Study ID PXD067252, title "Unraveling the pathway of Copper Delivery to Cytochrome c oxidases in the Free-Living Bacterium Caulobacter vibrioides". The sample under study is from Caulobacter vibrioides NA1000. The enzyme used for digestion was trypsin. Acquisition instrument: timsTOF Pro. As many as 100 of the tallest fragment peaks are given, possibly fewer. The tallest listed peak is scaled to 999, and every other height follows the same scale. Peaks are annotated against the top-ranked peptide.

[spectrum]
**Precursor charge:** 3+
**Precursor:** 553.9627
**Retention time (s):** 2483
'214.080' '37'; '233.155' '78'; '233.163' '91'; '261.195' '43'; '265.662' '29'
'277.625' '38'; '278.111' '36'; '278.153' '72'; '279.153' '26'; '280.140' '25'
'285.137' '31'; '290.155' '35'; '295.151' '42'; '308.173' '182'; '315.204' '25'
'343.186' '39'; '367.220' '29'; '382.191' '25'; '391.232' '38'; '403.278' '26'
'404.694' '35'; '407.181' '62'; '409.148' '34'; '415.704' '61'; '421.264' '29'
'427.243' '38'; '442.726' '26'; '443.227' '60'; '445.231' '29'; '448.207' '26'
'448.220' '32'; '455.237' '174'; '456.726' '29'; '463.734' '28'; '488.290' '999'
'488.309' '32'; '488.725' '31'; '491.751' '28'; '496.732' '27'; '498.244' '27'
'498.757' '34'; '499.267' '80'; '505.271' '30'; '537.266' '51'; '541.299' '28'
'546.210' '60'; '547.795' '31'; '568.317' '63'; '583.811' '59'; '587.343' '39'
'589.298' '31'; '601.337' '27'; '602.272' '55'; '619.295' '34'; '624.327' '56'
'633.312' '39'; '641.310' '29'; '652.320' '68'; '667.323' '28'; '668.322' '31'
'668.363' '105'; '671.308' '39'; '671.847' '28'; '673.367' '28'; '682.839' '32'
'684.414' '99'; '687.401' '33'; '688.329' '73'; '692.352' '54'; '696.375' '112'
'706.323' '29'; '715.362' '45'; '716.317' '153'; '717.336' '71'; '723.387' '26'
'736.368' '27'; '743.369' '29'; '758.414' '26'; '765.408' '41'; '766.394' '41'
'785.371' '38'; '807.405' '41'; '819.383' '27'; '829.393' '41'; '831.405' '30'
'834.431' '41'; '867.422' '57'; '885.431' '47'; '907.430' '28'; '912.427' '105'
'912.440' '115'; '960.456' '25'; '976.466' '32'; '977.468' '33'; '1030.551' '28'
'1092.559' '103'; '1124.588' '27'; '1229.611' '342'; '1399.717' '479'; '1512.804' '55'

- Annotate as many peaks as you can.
  m/z 278.15: y2 +MK
m/z 391.23: y3 +L
m/z 488.29: y4 +P
m/z 684.41: y6 +PV
m/z 1092.56: y9 +FM(ox)N
m/z 1229.61: y10 +H
m/z 671.85: y11^2 +L
m/z 1399.72: y12 +G
m/z 1512.80: y13 +I
m/z 568.32: b5
m/z 976.47: b8 +FM(ox)N
m/z 537.27: b9^2 +P
m/z 233.16: a2
m/z 308.17: GLH internal
m/z 455.24: GLHF internal
m/z 546.21: HFM(ox)N internal
m/z 977.47: b8+i

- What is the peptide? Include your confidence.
  FIGLHFM(ox)NPVPLMK (high, 99%)

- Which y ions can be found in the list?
  y2, y3, y4, y6, y9, y10, y11, y12 and y13.

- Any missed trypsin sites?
  There are none.

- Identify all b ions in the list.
  b5, b8 and b9.